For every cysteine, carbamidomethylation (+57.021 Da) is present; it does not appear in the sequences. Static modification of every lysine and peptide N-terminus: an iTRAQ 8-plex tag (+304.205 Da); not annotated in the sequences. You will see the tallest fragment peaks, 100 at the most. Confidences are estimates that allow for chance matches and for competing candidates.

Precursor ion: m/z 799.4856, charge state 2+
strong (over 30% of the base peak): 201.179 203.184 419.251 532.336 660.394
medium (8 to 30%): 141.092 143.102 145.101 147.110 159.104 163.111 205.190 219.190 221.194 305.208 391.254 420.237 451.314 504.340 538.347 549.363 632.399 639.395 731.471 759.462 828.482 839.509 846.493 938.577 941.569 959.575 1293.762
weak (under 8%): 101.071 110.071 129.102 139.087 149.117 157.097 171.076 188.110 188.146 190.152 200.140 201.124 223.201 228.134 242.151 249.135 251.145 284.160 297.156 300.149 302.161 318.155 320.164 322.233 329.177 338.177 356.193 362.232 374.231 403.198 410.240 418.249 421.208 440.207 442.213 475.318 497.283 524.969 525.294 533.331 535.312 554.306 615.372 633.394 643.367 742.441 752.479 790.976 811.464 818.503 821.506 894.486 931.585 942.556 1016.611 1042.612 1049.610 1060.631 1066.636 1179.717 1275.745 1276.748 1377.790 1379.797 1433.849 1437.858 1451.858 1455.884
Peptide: NLQVSLTSK, probability 99%
Formula: C56[13C]14H124N18[15N]2O21
Calculated mass: 1596.9660 Da
Precursor mass error: -5.9 ppm
Matched intensity: 52%
Cleavages seen: 8 of 8
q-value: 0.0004
Precursor neutral mass: 1596.957 Da
What each peak is:
ion	m/z
y1	451.314
y2	538.347
y3	639.395
y4	752.479
y5	839.509
y6	938.577
y7	1066.636
y8	1179.717
b1	419.251
b2	532.336
b3	660.394
b4	759.462
b5	846.493
b6	959.575
b7	1060.631
y5-H2O	821.506
y7-NH3	1049.610
b3-NH3	643.367
b4-NH3	742.441
b5-H2O	828.482
b6-H2O	941.569
b6-NH3	942.556
b7-H2O	1042.612
a1	391.254
a2	504.340
a3	632.399
a4	731.471
a5	818.503
a6	931.585
prec-NH3++	790.976
int(QV-CO)	200.140
int(SL)	201.124
int(QV)	228.134
int(LQ)	242.151
imm Q	101.071

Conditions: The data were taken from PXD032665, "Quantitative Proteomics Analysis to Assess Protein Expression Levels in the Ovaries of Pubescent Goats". This sample is of Capra hircus origin. Sample details: strain: Anhui white goat; material: ovary; itraq mix: prepubertal and pubertal ovaries. The protein sample was treated with trypsin for digestion. Instrument for these spectra: Q Exactive HF.